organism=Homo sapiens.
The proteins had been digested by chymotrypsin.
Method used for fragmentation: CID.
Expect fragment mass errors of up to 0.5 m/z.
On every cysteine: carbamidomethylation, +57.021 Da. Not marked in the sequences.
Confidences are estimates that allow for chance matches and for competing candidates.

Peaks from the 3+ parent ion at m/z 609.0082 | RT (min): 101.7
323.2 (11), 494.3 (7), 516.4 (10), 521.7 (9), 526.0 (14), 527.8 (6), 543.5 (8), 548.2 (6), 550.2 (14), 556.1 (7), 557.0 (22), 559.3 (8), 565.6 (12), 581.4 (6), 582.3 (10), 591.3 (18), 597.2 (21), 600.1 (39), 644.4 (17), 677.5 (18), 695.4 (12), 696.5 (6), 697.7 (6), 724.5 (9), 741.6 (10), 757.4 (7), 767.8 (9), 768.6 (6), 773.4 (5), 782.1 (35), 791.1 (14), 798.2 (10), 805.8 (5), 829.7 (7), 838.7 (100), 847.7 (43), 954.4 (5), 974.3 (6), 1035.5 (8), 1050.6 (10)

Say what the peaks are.
516.4: y4
526.0: b9-H2O 2+
527.8: b13 3+
557.0: y9 2+
565.6: b14 3+
582.3: b5-H2O or b10-H2O 2+
591.3: b10 2+
600.1: b5
644.4: y5
677.5: y11 2+
695.4: b6-H2O
696.5: b6-H2O isotope
724.5: b12-H2O 2+
741.6: y12 2+
757.4: y6
782.1: b13-H2O 2+
791.1: b13 2+
798.2: y13 2+
838.7: b14-H2O 2+
847.7: b14 2+
1050.6: b9-H2O

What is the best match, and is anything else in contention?
ETLQKLPEEIQRDIL
Conf.: 0.99
Runners-up: n/a

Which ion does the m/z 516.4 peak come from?
The annotation at m/z 516.4 is y4, which stands for the last 4 residues (RDIL), charge 1+.

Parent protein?
Mannosyl-oligosaccharide 1,2-alpha-mannosidase IA (MAN1A1, P33908), residues 137 to 151.

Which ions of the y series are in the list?
y4, y5, y6, y9, y11, y12 and y13.